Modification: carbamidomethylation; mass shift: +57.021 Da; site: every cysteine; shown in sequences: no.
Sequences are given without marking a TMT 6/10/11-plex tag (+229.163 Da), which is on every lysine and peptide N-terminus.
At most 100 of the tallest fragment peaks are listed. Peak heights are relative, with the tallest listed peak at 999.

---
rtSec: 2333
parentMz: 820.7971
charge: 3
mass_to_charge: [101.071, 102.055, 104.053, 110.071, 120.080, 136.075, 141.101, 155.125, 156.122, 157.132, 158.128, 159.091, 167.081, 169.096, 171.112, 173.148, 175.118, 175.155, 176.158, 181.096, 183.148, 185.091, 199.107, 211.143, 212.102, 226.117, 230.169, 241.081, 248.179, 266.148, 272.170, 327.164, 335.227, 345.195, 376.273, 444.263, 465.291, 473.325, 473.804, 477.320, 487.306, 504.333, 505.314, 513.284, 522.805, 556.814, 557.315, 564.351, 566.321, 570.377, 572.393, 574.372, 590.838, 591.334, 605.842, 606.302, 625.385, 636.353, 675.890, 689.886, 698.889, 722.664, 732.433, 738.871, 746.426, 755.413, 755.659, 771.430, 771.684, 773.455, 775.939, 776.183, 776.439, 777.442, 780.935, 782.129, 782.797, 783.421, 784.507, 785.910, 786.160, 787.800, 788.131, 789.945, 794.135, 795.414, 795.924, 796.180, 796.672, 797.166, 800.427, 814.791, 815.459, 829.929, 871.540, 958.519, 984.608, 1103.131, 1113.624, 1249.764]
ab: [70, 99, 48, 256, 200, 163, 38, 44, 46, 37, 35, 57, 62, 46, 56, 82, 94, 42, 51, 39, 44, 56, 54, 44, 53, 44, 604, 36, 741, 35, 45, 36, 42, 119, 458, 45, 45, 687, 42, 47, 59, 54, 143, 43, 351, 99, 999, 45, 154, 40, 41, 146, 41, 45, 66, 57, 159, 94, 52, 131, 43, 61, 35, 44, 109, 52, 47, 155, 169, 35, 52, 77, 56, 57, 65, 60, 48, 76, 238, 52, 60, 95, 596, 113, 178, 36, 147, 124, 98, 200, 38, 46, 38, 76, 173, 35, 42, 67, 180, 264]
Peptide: DVAGKDS(ph)PPAISPLTPK
Certainty: 99%
Close rivals: none in contention
Modifications: phosphorylation on S7; Error: +2.0 ppm; Bonds covered: 11 of 16; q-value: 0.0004; From protein: Adenosylhomocysteinase-like 2b (ahcyl2b, Q6PC06); Position in protein: 17-33; Observed mass: 2459.369 Da; Order taken from the database: A3-K5, P8-A10, P13-L14
Matched peaks: PA-CO internal at 141.10, SP-H2O internal at 167.08, PA internal at 169.10, VA internal at 171.11, TP-H2O internal at 181.10, PL-CO internal at 183.15, SP internal at 185.09, TP internal at 199.11, PL internal at 211.14, cleaved tag at 230.17, PPA internal at 266.15, y4-H2O 2+ at 335.23, b1 at 345.20, y1 at 376.27, b2 at 444.26, b5 2+ at 465.29, y2 at 473.33, a3 at 487.31, b6 2+ at 522.81, b7-H3PO4 2+ at 557.32, y3 at 574.37, b8-H3PO4 2+ at 605.84, b7 2+ at 606.30, y10 2+ at 625.39, b10-H3PO4 2+ at 689.89, b10 2+ at 738.87, b11-H3PO4 2+ at 746.43, y5 at 784.51, prec-H3PO4 3+ at 788.13, b12-H3PO4 2+ at 789.95, b11 2+ at 795.41, prec-H2O 3+ at 814.79, b12-H2O 2+ at 829.93, y6 at 871.54, b7-H3PO4 at 1113.62, y10 at 1249.76

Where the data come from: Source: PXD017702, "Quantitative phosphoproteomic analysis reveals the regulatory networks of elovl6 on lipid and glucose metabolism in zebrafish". organism=Danio rerio. Recorded for this sample: material: liver; extract: IMAC phosphopeptide enrichment; tmt mix: wild type and elovl6 knockout livers. Proteolytic enzyme: trypsin. MS instrument: Q Exactive Plus | fragmentation: HCD.